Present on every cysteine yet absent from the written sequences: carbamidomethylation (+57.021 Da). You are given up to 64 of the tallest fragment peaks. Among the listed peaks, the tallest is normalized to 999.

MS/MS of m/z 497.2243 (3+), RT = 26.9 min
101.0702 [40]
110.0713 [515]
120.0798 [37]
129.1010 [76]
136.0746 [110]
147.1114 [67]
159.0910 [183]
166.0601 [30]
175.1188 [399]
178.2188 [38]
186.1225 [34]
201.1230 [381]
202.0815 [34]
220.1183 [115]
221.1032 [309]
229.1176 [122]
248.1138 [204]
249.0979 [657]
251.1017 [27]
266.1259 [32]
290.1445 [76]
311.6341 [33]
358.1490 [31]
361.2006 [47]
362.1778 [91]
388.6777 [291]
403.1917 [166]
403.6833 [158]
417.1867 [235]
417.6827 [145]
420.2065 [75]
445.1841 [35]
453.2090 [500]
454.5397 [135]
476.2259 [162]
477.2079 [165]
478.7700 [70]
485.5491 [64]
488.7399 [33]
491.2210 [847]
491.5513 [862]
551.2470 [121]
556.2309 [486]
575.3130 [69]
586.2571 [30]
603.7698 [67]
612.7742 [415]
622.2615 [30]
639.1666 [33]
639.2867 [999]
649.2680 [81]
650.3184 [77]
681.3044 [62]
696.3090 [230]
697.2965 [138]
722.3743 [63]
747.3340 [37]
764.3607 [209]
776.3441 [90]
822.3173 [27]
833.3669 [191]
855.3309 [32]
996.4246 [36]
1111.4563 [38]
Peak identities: 175.1188 = y1 +R | 290.1445 = y2 +D | 453.2090 = y3 +Y | 639.2867 = y4 +W | 776.3441 = y5 +H | 388.6777 = y5++ | 833.3669 = y6 +G | 417.1867 = y6++ | 996.4246 = y7 +Y | 1111.4563 = y8 +D | 556.2309 = y8++ | 612.7742 = y9++ +I | 681.3044 = y10++ +H | 454.5397 = y10+++ | 266.1259 = b2 +QH | 622.2615 = y4-NH3 | 311.6341 = y4-NH3++ | 603.7698 = y9-H2O++ | 248.1138 = b2-H2O | 249.0979 = b2-NH3 | 361.2006 = b3-H2O | 362.1778 = b3-NH3 | 476.2259 = b4-H2O | 477.2079 = b4-NH3 | 696.3090 = b6-H2O | 697.2965 = b6-NH3 | 417.6827 = b7-NH3++ | 649.2680 = b10-H2O++ | 101.0702 = a1 | 491.2210 = precursor-H2O+++ | 491.5513 = precursor-NH3+++ | 201.1230 = int. ID-CO | 229.1176 = int. ID | 358.1490 = int. YGH | 110.0713 = H immonium | 136.0746 = Y immonium | 159.0910 = W immonium
Peptide call: QHIDYGHWYDR - highly likely
Mods: none | Chemical formula: C68H88N20O19 | Calculated mass: 1488.6535 Da | Bond coverage: 10 of 10 | Precursor neutral mass: 1488.651 Da | Order not fixed by the main ion series: none

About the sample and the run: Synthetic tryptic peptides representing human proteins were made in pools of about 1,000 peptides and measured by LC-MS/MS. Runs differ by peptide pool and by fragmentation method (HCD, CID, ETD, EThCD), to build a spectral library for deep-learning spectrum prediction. Experimental condition: run type: standard; material: synthetic tryptic peptide pool. The fragmentation method was HCD, and the measurements were made on Orbitrap Fusion ETD. Source: synthetic peptides.